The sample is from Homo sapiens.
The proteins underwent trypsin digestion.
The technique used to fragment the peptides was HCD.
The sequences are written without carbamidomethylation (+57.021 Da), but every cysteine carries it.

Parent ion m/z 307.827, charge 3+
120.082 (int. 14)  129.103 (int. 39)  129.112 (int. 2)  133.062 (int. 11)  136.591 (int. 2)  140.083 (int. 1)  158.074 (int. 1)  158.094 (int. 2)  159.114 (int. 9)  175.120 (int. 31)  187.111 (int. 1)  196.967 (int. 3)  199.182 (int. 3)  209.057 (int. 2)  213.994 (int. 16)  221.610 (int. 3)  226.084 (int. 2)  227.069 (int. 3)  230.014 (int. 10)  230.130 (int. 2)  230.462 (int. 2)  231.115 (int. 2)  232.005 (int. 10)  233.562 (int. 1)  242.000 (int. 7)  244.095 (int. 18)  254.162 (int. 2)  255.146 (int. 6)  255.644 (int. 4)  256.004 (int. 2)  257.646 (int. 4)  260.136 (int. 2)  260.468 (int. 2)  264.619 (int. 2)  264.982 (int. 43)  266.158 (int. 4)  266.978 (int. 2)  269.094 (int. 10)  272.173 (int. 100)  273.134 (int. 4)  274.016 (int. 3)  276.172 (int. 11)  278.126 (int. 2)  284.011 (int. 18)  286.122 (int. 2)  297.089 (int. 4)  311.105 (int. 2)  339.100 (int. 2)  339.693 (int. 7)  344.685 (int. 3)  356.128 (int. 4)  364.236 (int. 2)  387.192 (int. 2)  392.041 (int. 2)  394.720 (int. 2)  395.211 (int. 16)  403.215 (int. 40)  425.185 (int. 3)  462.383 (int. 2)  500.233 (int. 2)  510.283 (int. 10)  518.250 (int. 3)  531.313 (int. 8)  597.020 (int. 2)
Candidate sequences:
1. DQFKMPR (0.98)
Modifications: none
Theoretical neutral mass: 920.4538 Da
Share of listed intensity explained: 51%
Taxon: Homo sapiens
Neutral mass: 920.459 Da
Order not shown by the fragments: D1-Q2
Labelled peaks: Imm-F = 120.082, y(2)^2 = 136.591, y(1)-NH3 = 158.094, y(1) = 175.120, b(2)-H2O = 226.084, b(2)-NH3 = 227.069, b(2) = 244.095, y(2)-H2O = 254.162, y(2)-NH3 = 255.146, y(4)-NH3^2 = 257.646, b(4)^2 = 260.136, y(4)^2 = 266.158, y(2) = 272.173, internal-FK = 276.172, y(5)^2 = 339.693, y(6)-NH3^2 = 395.211, y(3) = 403.215, y(4) = 531.313